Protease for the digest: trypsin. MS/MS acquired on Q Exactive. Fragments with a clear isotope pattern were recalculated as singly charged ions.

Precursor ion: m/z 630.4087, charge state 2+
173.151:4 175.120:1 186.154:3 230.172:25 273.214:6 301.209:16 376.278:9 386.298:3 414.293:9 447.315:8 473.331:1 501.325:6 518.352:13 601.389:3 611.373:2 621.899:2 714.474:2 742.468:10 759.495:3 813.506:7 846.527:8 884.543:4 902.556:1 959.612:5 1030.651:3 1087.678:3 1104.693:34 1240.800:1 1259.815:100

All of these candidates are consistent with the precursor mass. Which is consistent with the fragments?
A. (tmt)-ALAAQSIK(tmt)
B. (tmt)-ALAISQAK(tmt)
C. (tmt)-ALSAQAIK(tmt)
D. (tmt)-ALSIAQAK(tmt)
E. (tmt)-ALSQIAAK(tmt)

E
Tally of matched b and y ions: 6 for A, 8 for B, 8 for C, 10 for D and 12 for E.

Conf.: 0.90
Not ruled out: (tmt)-ALSQLAAK(tmt) (prob. 0.10)
Peak identities (top candidate):
whole tag	230.17
a(1)+	273.21
b(1)+	301.21
y(1)+	376.28
a(2)+	386.30
b(2)+	414.29
y(2)+	447.32
a(3)+	473.33
b(3)+	501.33
y(3)+	518.35
b(4)-H2O+	611.37
precursor-NH3++	621.90
a(5)+	714.47
b(5)+	742.47
y(5)+	759.50
b(6)+	813.51
y(6)+	846.53
b(7)+	884.54
y(7)+	959.61
precursor+	1259.82